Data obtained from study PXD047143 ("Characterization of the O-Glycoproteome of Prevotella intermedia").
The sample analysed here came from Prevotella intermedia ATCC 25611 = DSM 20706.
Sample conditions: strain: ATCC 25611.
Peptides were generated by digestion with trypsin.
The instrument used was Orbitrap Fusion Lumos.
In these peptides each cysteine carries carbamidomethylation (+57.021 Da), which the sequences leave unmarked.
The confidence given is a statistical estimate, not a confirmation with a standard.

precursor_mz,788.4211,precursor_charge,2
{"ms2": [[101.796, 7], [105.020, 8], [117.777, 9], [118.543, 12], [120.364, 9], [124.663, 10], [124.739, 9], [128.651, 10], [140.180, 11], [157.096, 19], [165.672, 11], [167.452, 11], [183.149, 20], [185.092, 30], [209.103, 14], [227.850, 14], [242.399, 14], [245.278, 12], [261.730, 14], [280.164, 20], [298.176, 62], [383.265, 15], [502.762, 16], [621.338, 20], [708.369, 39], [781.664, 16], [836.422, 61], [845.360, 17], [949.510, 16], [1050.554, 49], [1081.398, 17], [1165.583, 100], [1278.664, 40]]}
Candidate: SPLIDTIQSPYSVR (confident, 99%)
PTMs: none | Mass error: -1.8 ppm | Matched intensity: 62% | Bonds covered: 8 of 13 | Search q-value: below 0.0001 | Precursor neutral mass: 1574.828 Da | Residues the ladder does not order: S1-P2, P10-R14
Fragment ions: 621.34 is y5, 708.37 is y6 +S, 836.42 is y7 +Q, 949.51 is y8 +I, 1050.55 is y9 +T, 1165.58 is y10 +D, 1278.66 is y11 +I, 185.09 is b2 +SP, 298.18 is b3 +L, 280.16 is b3-H2O, 157.10 is a2